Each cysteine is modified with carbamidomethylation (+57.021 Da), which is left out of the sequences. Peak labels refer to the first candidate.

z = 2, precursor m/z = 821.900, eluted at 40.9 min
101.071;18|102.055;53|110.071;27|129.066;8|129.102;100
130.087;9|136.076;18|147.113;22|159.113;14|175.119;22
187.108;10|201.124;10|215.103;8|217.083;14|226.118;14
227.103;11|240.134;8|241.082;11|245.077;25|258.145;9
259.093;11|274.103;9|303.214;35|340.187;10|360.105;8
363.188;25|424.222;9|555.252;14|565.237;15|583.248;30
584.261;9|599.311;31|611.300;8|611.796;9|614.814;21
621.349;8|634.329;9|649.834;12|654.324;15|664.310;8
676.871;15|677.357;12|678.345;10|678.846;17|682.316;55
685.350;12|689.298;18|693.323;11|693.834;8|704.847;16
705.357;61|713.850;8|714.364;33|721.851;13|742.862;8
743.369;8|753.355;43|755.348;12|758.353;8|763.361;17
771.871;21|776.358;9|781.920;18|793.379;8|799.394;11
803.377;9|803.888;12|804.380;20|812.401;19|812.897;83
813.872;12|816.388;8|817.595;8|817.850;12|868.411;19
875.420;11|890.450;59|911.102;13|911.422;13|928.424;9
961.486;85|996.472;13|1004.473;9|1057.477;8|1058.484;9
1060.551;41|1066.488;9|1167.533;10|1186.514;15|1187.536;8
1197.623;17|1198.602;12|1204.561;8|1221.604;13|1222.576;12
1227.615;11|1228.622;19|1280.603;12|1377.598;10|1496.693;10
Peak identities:
y1-18 129.102
y9 961.486
parent-18^2 812.897
y8 890.450
b7 682.316
imm. E 102.055
b8 753.355
y10 1060.551
y11^2 599.311
b6 583.248
imm. H 110.071
y3 363.188
y1 147.113
y11 1197.623
b6-18 565.237
a7 654.324
a6 555.252
y13^2 685.350
b13 1280.603
y12^2 649.834
b12 1167.533
b15 1496.693
y2-18 258.145
y1-17 130.087
b3 274.103
b12^2 584.261
y7-17 776.358
b11 1066.488
y14^2 M+1 743.369
b7-18 664.310
y14^2 742.862
Sequence: SADATHVAPSETISEK (very high, 99%)
Modified residues: none; Elemental formula: C68H111N19O28; Calculated monoisotopic mass: 1641.7846 Da; Share of listed intensity explained: 47%; Bond coverage: 11 of 15; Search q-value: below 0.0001; Precursor neutral mass: 1641.785 Da

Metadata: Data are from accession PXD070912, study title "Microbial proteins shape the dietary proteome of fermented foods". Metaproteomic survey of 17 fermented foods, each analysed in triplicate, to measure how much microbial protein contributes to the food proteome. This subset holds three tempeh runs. Bead-beating lysis in 5% SDS, S-Trap digestion with trypsin, 1 µg peptides on 75 cm PepMap C18 nanoLC, 140 min gradient, Orbitrap Exploris 480 DDA top-15. Sample conditions: material: tempeh; extract: SDS lysate, S-Trap tryptic peptides. Protease: trypsin. Which instrument and fragmentation? Orbitrap Exploris 480 and HCD.